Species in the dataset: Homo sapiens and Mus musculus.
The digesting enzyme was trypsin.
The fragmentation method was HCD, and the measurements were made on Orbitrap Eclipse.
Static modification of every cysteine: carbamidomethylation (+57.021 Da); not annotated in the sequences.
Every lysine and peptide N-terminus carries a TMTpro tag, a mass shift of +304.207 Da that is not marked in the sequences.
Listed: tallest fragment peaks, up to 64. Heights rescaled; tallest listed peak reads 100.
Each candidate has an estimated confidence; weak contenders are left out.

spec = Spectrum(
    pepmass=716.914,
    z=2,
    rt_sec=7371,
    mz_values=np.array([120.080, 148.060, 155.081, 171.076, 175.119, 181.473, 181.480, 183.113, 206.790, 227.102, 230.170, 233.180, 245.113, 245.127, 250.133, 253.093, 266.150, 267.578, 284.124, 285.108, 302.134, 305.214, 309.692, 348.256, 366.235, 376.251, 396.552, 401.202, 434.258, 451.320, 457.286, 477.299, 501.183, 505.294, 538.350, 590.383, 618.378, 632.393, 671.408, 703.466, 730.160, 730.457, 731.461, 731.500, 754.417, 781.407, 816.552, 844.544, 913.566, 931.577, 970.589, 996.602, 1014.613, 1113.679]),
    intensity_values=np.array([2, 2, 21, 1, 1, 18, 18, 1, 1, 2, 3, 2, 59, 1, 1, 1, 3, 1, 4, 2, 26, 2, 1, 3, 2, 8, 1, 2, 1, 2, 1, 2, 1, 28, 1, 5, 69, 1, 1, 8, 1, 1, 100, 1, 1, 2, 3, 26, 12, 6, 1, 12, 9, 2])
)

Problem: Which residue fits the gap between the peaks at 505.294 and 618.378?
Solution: A difference of 113.084 is observed; it matches leucine or isoleucine (L/I), residue mass 113.084.

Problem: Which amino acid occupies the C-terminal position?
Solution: It is glutamate (E).

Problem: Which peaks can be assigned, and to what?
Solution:
148.060,y(1) +E
245.113,y(2) +P
302.134,y(3) +G
401.202,y(4) +V
376.251,b(1) +A
505.294,b(2) +E
618.378,b(3) +L
731.461,b(4) +L
844.544,b(5) +I
931.577,b(6) +S
227.102,y(2)-18
284.124,y(3)-18
913.566,b(6)-18
1014.613,b(7)-18
1113.679,b(8)-18
348.256,a(1)
477.299,a(2)
590.383,a(3)
703.466,a(4)
816.552,a(5)
155.081,int GP
305.214,intact tag

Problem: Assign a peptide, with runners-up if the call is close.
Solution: AELLISTVGPE
ID confidence: very strong, 99%

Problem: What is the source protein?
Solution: Methionine--tRNA ligase, cytoplasmic (Mars1, Q68FL6, Mus musculus), residues 26 to 36.

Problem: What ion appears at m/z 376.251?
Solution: Ion: b(1). m/z: 376.251. Corresponds to the first residue (A), charge 1+.